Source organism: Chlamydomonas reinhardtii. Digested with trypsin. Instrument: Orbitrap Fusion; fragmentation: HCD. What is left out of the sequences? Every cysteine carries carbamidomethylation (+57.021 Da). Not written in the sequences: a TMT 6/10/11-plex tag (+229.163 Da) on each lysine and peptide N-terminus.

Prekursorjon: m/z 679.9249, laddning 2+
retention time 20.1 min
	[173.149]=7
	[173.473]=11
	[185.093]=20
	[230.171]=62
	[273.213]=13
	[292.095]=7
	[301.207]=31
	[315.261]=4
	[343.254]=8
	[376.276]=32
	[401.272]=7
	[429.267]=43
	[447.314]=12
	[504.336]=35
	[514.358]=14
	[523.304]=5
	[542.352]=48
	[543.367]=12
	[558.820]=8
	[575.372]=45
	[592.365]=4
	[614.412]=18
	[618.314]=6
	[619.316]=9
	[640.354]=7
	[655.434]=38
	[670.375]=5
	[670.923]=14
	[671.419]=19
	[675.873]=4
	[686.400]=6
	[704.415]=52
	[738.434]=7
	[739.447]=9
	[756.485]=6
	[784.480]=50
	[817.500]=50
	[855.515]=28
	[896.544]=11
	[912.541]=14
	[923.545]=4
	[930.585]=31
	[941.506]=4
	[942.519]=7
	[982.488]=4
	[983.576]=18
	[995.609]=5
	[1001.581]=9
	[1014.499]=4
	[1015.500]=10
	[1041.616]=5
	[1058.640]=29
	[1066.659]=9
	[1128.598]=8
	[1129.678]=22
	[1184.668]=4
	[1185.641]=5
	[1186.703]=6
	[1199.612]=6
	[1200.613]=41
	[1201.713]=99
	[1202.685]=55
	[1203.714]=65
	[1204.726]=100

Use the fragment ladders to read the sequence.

Precursor neutral mass is 1357.835 Da (m/z 679.9249, charge state 2+).

Here is the y series, read from the C-terminus and starting from water plus a proton (19.018):
y1 376.276: +357.258 = K(+229.16)
y2 447.314: +71.038 = A
y3 504.336: +57.022 = G
y4 575.372: +71.036 = A
y5 704.415: +129.043 = E
y6 817.500: +113.085 = L/I
y7 930.585: +113.085 = L/I
y8 1058.640: +128.055 = Q
Gap between the last y ion and the whole peptide (MH+): 300.20 = A with the terminal +229.16

b series, N-terminal end first, starting from the mass of a proton (1.007):
b1 301.207: +300.200 = A with the terminal +229.16
b2 429.267: +128.060 = Q
b3 542.352: +113.085 = L/I
b4 655.434: +113.082 = L/I
b5 784.480: +129.046 = E
b6 855.515: +71.035 = A
b7 912.541: +57.026 = G
b8 983.576: +71.035 = A
Remainder from the last b ion to MH+ minus water: 357.26 = K(+229.16)

Peptide match AQLLEAGAK; calc. mass 1357.833 Da. The mass differences alone cannot distinguish L from I.

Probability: 0.99
Fragment annotation: 230.171 (cleaved tag); 704.415 (y5); 784.480 (b5); 817.500 (y6); 542.352 (b3); 575.372 (y4); 429.267 (b2); 655.434 (b4); 504.336 (y3); 376.276 (y1); 301.207 (b1); 930.585 (y7); 1058.640 (y8); 855.515 (b6); 671.419 (precursor-NH3²⁺); 983.576 (b8); 514.358 (a3); 670.923 (precursor-H2O²⁺); 912.541 (b7); 273.213 (a1); 447.314 (y2); 401.272 (a2); 686.400 (y5-H2O); 756.485 (a5); 1041.616 (y8-NH3)